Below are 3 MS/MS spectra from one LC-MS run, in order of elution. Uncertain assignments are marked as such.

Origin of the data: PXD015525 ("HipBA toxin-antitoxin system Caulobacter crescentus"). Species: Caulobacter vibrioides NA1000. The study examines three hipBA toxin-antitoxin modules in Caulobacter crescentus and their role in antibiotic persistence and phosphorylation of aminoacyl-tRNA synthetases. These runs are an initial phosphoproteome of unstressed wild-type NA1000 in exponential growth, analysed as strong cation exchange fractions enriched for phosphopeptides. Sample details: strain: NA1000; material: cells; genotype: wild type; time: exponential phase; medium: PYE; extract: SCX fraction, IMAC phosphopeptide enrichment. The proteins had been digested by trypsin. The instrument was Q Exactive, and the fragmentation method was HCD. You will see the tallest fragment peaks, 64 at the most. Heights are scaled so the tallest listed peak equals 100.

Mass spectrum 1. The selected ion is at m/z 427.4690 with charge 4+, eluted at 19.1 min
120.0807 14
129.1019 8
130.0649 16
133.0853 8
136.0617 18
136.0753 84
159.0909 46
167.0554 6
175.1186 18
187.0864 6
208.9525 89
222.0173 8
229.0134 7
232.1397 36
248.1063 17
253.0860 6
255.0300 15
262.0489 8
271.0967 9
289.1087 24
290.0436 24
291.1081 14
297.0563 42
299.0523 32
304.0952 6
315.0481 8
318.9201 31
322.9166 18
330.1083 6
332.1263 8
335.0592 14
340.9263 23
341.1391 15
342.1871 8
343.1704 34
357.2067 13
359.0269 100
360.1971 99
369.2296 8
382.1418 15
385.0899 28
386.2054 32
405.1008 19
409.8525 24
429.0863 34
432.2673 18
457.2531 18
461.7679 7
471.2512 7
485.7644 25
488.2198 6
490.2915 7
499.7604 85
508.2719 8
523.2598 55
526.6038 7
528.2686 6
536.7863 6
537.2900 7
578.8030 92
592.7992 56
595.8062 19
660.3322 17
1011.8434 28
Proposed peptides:
* RLTGERPMGWYQGR 98%
Molecular formula: C74H115N25O20S
Calculated monoisotopic mass: 1705.8471 Da
Intensity explained: 34%
Fragment assignments: y1 (175.1186), y2 (232.1397), y3 (360.1971), y4 (523.2598), b6^2 (357.2067), b8^2 (471.2512), b9^2 (499.7604), b10^2 (592.7992), y3-H2O (342.1871), y3-NH3 (343.1704), imm Y (136.0753), imm W (159.0909)

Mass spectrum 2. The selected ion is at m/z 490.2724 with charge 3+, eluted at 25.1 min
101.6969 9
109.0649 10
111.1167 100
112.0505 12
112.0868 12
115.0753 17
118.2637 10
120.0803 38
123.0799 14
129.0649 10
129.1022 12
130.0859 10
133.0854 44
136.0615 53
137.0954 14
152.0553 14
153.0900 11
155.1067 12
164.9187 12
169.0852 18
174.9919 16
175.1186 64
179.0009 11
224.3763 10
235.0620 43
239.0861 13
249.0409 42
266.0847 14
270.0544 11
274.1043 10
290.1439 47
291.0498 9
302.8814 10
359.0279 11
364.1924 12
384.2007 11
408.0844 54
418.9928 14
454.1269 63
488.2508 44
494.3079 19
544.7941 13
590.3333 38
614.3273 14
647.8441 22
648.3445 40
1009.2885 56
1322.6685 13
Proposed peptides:
* [Gln->pyro-Glu]-QIRIPFRVGEDR 60%
Fragment assignments: y1 (175.1186), y2 (290.1439), y8^2 (488.2508), y9^2 (544.7941), b4 (494.3079), b10^2 (590.3333), b11^2 (647.8441), y10-NH3^2 (614.3273), b3-NH3 (364.1924), imm R-NH3 (112.0868), imm F (120.0803)

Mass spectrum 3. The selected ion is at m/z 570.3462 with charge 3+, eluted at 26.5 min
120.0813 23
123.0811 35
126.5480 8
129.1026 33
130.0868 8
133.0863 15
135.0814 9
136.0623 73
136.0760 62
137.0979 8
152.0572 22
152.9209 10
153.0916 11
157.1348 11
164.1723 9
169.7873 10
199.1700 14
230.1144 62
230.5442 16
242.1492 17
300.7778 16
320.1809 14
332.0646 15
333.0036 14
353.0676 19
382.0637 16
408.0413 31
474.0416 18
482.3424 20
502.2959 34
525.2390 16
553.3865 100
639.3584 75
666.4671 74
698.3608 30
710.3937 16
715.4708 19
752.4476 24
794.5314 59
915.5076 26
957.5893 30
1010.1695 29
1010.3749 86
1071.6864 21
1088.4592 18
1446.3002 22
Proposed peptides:
* RVLIALQYIHGIGQK 98%
Molecular formula: C79H133N23O19
Calculated monoisotopic mass: 1708.0148 Da
Intensity explained: 44%
Fragment assignments: y5 (502.2959), y6 (639.3584), y6^2 (320.1809), y7 (752.4476), y8 (915.5076), b4 (482.3424), b5 (553.3865), b6 (666.4671), b7 (794.5314), b8 (957.5893), y1-H2O (129.1026), y1-NH3 (130.0868), internal-LQ (242.1492), imm Y (136.0760)